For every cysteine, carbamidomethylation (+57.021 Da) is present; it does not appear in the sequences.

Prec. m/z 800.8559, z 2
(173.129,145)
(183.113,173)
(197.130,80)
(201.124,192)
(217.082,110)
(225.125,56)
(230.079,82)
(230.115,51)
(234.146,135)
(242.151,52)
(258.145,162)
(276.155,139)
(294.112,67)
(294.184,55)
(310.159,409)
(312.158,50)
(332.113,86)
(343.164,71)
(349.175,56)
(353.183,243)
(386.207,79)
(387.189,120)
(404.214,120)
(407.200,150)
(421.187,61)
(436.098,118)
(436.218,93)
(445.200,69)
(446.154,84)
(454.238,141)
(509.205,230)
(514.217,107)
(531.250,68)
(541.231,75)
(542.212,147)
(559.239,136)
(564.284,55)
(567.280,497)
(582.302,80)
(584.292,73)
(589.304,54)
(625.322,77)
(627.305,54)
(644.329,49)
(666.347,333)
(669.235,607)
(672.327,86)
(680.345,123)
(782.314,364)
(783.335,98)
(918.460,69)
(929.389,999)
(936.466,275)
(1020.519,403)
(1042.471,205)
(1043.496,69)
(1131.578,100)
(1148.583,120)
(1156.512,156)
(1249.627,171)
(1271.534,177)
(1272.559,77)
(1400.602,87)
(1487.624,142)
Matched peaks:
929.389	y7
669.235	y5
782.314	y6
509.205	y4
1042.471	y8
201.124	b2
1271.534	y10
183.113	b2-H2O
1156.512	y9
542.212	b5-NH3
173.129	a2
1487.624	y12
559.239	b5
234.146	y2
436.098	internal CCD
217.082	internal SE
1400.602	y11
672.327	b6
446.154	internal SEDN
230.079	internal DN
541.231	b5-H2O
343.164	internal DNI
445.200	b4
349.175	y3
312.158	b3-H2O
644.329	a6
Possible peptides: {"ISEDNIFICCDSK": "99%"}
PTMs: only the fixed ones | Elemental formula: C66H105N17O25S2 | Order taken from the database: S12-K13

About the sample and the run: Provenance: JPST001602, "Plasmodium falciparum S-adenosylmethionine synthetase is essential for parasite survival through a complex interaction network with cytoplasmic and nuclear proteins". Recorded for this sample: organism: Plasmodium falciparum; strain: NF54; extract: streptavidin pull-down of biotinylated proteins; method: nanoLC-MS/MS Orbitrap Exploris 480 DDA positive mode. The proteins were cleaved with trypsin. The technique used to fragment the peptides was HCD.